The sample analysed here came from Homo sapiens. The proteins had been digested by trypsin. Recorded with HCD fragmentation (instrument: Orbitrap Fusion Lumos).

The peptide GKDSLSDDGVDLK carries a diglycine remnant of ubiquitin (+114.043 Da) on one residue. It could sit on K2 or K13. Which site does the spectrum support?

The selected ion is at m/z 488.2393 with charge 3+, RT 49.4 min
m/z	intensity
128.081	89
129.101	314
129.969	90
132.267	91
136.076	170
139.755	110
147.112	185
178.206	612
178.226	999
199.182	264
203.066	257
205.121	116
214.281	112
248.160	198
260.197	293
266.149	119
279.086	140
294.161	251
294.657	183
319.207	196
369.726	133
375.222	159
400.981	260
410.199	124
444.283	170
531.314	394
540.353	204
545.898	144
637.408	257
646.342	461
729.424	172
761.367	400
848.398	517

K2, not K13, is consistent with y6 at 646.342, y7 at 761.367 and y8 at 848.398. So it is K2: GK(+114.04)DSLSDDGVDLK.

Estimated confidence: near certain, 99%
Peak identities: 129.10: y1-H2O, 147.11: y1, 260.20: y2, 375.22: y3, 531.31: y5, 646.34: y6, 761.37: y7, 848.40: y8